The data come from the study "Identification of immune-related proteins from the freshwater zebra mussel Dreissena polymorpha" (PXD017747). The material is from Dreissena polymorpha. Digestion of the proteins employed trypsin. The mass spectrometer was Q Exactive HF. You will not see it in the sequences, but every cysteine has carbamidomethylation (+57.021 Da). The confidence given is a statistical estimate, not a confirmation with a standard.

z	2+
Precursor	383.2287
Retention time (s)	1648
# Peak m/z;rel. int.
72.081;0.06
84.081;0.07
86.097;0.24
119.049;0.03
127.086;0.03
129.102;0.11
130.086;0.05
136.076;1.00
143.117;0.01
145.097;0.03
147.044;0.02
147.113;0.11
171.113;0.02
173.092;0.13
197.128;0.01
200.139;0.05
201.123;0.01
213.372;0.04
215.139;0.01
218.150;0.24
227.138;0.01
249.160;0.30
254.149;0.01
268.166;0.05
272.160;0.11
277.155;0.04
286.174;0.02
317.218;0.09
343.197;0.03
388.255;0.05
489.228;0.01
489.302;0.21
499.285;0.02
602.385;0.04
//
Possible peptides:
  YLTAVAK, probability 99%
PTMs: none | Mass error: -0.5 ppm | Matched intensity: 95% | Backbone bonds with an ion: 6 of 6 | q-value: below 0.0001 | Source protein: Fascin (DPMN_023724, A0A9D4LMM8) | Residues: 230-236 | Species: Dreissena polymorpha | Measured neutral mass: 764.443 Da | Stretches of unproven order: none
Peak annotations: 72.08: imm(V); 84.08: imm(K-NH3); 86.10: imm(L/I); 129.10: y1-H2O; 130.09: y1-NH3; 136.08: imm(Y); 143.12: internal AV-CO; 145.10: internal TA-CO; 147.11: y1; 171.11: internal AV; 173.09: internal TA; 197.13: internal LT-H2O; 200.14: y2-H2O; 201.12: y2-NH3; 215.14: internal LT; 218.15: y2; 249.16: a2; 254.15: internal TAV-H2O; 268.17: internal LTA-H2O; 272.16: internal TAV; 277.16: b2; 286.17: internal LTA; 317.22: y3; 343.20: internal TAVA; 388.26: y4; 489.30: y5; 602.39: y6